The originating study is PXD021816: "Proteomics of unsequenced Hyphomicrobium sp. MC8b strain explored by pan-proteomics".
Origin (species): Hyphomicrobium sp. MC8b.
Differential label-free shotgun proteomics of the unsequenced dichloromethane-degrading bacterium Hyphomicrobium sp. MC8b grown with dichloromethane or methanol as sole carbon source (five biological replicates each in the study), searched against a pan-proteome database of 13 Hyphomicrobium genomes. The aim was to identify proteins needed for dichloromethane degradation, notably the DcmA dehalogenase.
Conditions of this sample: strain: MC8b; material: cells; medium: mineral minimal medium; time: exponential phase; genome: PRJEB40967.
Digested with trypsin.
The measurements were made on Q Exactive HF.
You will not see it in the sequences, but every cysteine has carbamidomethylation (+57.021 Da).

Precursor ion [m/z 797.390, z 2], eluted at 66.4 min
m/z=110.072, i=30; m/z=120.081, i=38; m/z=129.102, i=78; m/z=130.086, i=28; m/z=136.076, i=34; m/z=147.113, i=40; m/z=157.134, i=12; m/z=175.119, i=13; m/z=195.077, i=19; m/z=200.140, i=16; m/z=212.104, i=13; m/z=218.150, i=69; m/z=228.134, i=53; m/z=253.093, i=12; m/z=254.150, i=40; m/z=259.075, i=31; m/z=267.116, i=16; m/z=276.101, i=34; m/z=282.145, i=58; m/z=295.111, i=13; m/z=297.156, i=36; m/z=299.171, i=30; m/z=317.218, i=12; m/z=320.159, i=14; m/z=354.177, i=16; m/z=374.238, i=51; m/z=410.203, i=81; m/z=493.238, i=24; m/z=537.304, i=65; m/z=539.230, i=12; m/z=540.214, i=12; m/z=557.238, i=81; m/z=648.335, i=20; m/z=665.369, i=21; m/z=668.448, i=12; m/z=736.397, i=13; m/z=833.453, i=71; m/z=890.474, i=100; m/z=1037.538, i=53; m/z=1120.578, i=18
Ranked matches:
  (-17.03)-QAVQM(+15.99)FGPAQYGVAK	very high
Calculated mass: 1592.7657 Da
Matched intensity: 88%
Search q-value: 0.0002
Precursor neutral mass: 1592.765 Da
Residues whose order the peaks leave open: Q1-V3, A9-Q10
Ion assignments:
mz,ion
890.474,y9
557.238,b5
410.203,b4
129.102,y1-H2O
833.453,y8
218.150,y2
537.304,y5
282.145,b3
1037.538,y10
228.134,int VQ
374.238,y4
147.113,y1
254.150,a3
120.081,Imm-F
297.156,int PAQ
276.101,int QM(+15.99)
136.076,Imm-Y
299.171,int AVQ
130.086,y1-NH3
493.238,b5-CH4SO
648.335,y6-NH3
1120.578,y11-CH4SO
267.116,int M(+15.99)F-CO
200.140,y2-H2O
354.177,int GPAQ
320.159,int YGV
736.397,y7
295.111,int M(+15.99)F
539.230,b5-H2O
540.214,b5-NH3
317.218,y3